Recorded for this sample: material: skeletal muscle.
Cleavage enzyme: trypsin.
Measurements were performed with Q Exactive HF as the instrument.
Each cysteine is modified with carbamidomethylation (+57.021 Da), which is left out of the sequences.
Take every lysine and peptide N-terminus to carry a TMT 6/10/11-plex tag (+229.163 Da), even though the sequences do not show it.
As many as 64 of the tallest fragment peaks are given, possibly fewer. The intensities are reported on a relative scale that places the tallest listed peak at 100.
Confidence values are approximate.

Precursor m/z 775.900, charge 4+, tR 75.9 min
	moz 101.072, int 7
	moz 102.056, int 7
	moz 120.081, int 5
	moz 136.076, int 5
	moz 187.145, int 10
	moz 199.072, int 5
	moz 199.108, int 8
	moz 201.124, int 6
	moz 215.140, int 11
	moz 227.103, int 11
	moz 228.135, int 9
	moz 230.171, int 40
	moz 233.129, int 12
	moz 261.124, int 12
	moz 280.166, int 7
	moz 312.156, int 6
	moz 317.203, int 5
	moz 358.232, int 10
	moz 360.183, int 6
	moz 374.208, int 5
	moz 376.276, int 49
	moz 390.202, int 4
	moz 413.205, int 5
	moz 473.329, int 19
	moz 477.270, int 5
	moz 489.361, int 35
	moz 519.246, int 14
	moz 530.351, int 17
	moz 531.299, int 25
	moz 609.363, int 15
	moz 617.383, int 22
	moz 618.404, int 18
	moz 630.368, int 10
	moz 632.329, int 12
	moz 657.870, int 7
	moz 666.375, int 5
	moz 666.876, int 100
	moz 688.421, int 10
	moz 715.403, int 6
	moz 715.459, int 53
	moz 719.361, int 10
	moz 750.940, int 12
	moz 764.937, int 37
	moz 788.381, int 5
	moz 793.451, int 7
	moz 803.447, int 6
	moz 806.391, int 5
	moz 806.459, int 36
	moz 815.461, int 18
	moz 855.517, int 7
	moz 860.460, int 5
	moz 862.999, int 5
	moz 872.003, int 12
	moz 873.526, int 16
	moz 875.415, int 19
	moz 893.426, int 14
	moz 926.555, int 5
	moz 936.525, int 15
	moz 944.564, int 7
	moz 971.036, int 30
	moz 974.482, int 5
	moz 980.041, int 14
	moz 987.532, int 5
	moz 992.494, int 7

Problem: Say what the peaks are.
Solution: y1 +K (376.276), y2 +P (473.329), y3 +G (530.351), y4 +S (617.383), y5 +A (688.421), y6 +D (803.447), b1 +C (390.202), b2 +E (519.246), b3 +L (632.329), b4 +S (719.361), b5 +S (806.391), b6 +S (893.426), b7 +V (992.494), y8-CH4SO (987.532), b5-H2O (788.381), b6-H2O (875.415), b7-H2O (974.482), int. LPY (374.208), immonium Q (101.072), immonium E (102.056), immonium Y (136.076), tag ion (230.171)

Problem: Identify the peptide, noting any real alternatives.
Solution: CELSSSVQTDINLPYLTM(ox)DASGPK (high, 99%)

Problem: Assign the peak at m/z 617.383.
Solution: m/z 617.383 represents y4, namely the last 4 residues (SGPK), charge 1+.

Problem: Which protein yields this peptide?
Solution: Stress-70 protein, mitochondrial (Hspa9, P38647), residues 317 to 340.

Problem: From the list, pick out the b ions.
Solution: b1, b2, b3, b4, b5, b6 and b7.

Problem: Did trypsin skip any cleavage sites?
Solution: No site was missed.